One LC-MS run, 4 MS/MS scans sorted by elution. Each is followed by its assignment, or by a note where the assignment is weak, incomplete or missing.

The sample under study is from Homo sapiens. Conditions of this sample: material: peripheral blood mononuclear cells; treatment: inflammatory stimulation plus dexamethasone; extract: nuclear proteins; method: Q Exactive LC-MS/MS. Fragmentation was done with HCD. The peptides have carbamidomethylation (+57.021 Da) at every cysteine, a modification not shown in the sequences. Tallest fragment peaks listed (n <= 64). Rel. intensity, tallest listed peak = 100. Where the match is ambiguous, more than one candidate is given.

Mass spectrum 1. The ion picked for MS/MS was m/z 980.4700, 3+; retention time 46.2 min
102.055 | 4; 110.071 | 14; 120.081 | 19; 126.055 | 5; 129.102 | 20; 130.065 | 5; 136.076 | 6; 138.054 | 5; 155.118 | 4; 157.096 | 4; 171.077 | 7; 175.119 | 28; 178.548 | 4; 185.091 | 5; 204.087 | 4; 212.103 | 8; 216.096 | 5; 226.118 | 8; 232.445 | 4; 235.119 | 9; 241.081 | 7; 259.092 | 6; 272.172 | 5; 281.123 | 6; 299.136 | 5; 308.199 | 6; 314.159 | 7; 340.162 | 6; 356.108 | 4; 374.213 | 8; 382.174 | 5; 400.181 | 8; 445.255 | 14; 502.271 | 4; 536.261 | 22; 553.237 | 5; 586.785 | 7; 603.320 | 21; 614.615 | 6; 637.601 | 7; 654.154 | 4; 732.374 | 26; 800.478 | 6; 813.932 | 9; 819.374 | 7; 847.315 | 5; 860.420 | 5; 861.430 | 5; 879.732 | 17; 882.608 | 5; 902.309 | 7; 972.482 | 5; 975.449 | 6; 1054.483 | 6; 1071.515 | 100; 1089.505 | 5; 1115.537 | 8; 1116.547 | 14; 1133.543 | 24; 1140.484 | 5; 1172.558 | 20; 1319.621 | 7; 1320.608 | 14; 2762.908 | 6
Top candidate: HPPLPQTSSSTPSNTSFTPNQETQAQR with an M+1 precursor (highly likely, 90%)
Modifications: none | Chemical formula: C123H192N38O46 | Share of listed intensity explained: 62% | Protein's organism: Homo sapiens | Residues whose order the peaks leave open: H1-P2, P3-L4, P5-T11, P12-S16, P19-N20, Q21-E22, A25-Q26
Ions assigned: imm. E at 102.055, imm. H at 110.071, imm. F at 120.081, int(PS-CO) at 157.096, y1 at 175.119, int(PS) at 185.091, int(PN) at 212.103, int(NT) at 216.096, int(PQ) at 226.118, b2 at 235.119, int(PSN-H2O) at 281.123, int(PSN) at 299.136, b3-H2O at 314.159, int(PNQ) at 340.162, y3 at 374.213, int(TPSN) at 400.181, b4 at 445.255, y4 at 502.271, y9++ at 536.261, y10++ at 586.785, y5 at 603.320, y7 at 860.420, y7 M+1 at 861.430, y9-NH3 at 1054.483, y9 at 1071.515, b11-H2O at 1115.537, b11-H2O M+1 at 1116.547, b11 at 1133.543, y10 at 1172.558, y11 at 1319.621

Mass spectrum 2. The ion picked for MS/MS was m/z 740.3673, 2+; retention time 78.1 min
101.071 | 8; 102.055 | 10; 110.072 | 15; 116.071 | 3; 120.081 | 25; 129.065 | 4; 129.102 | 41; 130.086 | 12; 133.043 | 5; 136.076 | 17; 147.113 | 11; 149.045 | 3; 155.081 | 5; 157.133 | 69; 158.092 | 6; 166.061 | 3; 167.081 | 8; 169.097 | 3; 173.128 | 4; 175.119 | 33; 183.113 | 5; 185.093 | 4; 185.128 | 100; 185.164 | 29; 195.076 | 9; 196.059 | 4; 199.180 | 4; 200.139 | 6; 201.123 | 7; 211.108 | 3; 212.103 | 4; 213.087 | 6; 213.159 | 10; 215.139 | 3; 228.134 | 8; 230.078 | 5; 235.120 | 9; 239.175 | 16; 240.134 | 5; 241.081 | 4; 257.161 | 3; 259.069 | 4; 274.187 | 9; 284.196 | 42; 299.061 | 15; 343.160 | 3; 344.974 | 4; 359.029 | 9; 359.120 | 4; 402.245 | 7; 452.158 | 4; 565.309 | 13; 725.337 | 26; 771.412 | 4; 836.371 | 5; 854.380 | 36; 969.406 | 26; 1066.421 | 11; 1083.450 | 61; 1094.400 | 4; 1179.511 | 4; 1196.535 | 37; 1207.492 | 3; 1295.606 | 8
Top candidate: ALVINDECYQVR (almost certain, 99%)
Modifications: only the fixed ones | Chemical formula: C63H102N18O21S | Share of listed intensity explained: 70% | Protein's organism: Homo sapiens | Residues whose order the peaks leave open: A1-L2
Ions assigned: imm. Q at 101.071, imm. E at 102.055, imm. C(cam) at 133.043, imm. Y at 136.076, a2 at 157.133, y1-NH3 at 158.092, y1 at 175.119, b2 at 185.128, int(LV-CO) at 185.164, int(IN-CO) at 200.139, int(LV) at 213.159, int(IN) at 228.134, int(ND) at 230.078, y2-NH3 at 257.161, y2 at 274.187, b3 at 284.196, int(IND) at 343.160, int(NDE) at 359.120, y3 at 402.245, int(CYQ) at 452.158, y4 at 565.309, y5 at 725.337, y6-H2O at 836.371, y6 at 854.380, y7 at 969.406, y8-NH3 at 1066.421, y8 at 1083.450, y9-NH3 at 1179.511, y9 at 1196.535, y10 at 1295.606

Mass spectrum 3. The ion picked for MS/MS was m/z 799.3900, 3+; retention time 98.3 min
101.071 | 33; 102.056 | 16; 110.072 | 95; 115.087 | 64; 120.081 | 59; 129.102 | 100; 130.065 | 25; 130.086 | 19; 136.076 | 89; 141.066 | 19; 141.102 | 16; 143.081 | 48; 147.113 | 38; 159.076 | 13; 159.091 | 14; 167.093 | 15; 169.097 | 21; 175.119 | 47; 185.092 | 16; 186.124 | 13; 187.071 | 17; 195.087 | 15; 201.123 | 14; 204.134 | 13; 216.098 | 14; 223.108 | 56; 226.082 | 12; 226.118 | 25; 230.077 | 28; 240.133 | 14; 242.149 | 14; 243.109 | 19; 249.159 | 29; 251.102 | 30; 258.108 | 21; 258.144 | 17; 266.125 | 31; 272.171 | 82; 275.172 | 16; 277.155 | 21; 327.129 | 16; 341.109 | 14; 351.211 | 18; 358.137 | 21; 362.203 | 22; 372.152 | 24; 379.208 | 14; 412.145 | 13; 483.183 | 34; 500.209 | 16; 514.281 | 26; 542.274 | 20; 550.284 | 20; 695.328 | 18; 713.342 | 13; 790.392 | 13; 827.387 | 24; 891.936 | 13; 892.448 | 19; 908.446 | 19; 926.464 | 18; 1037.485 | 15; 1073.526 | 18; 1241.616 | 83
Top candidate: AADNQIYIAGHPAFVNYSTSQK with an M+1 precursor (more likely than not, 75%); else AADNQ[Deamidated]IYIAGHPAFVNYSTSQK (less likely, 10%)
Protein's organism: Homo sapiens
Ions assigned (top candidate): imm. Q at 101.071, imm. H at 110.072, a2 at 115.087, imm. F at 120.081, y1-H2O at 129.102, y1-NH3 at 130.086, imm. Y at 136.076, int(PA-CO) at 141.102, b2 at 143.081, y1 at 147.113, int(AD-CO) at 159.076, int(GH-CO) at 167.093, int(PA) at 169.097, int(AD) at 187.071, int(GH) at 195.087, int(SQ) at 216.098, int(YS-CO) at 223.108, int(DN) at 230.077, int(QI) at 242.149, int(NQ) at 243.109, int(IY-CO) at 249.159, int(YS) at 251.102, b3 at 258.108, y2-NH3 at 258.144, int(AGH) at 266.125, y2 at 275.172, int(IY) at 277.155, int(DNQ) at 358.137, y3 at 362.203, b4 at 372.152, int(IAGH) at 379.208, b5-NH3 at 483.183, b5 at 500.209, y5 at 550.284, y6 at 713.342, y7 at 827.387, y16++ at 891.936, y8-H2O at 908.446, y8 at 926.464, y9 at 1073.526, y11 at 1241.616

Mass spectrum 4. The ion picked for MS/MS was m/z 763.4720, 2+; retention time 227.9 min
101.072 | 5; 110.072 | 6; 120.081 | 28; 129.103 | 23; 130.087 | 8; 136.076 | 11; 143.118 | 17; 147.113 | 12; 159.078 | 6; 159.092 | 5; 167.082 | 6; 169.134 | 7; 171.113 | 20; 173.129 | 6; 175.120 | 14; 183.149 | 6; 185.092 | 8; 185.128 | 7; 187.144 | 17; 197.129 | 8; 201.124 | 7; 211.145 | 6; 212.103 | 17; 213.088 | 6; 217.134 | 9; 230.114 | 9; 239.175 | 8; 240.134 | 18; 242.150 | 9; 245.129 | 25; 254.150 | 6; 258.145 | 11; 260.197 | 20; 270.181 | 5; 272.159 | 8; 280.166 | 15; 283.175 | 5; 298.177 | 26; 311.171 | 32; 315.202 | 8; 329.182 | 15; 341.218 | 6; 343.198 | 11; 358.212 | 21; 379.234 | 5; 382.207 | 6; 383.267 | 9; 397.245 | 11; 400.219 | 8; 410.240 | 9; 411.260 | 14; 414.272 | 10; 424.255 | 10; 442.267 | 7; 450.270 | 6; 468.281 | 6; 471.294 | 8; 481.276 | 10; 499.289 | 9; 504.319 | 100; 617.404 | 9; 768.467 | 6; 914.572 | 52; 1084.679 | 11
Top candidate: VASALGIPSLLPFLK (almost certain, 99%)
Modifications: none | Chemical formula: C74H124N16O18 | Share of listed intensity explained: 79% | Protein's organism: Homo sapiens | Residues whose order the peaks leave open: V1-A2, P8-L10, P12-F13
Ions assigned: imm. F at 120.081, y1-H2O at 129.103, y1-NH3 at 130.087, a2 at 143.118, y1 at 147.113, int(AS) at 159.078, int(PS-H2O) at 167.082, b2 at 171.113, int(SL-CO) at 173.129, int(IP-CO) at 183.149, int(PS) at 185.092, int(AL) at 185.128, int(SL) at 201.124, int(IP) at 211.145, int(ASA-H2O) at 212.103, int(PF-CO) at 217.134, int(ASA) at 230.114, b3-H2O at 240.134, int(ALG) at 242.150, int(PF) at 245.129, int(SAL-H2O) at 254.150, b3 at 258.145, y2 at 260.197, int(SAL) at 272.159, int(IPS-H2O) at 280.166, int(IPS) at 298.177, b4-H2O at 311.171, b4 at 329.182, int(ASAL) at 343.198, int(LPF) at 358.212, int(IPSL) at 411.260, a5 at 414.272, b5-H2O at 424.255, b5 at 442.267, a6 at 471.294, b6-H2O at 481.276, b6 at 499.289, y4 at 504.319, y5 at 617.404, y8 at 914.572, y10 at 1084.679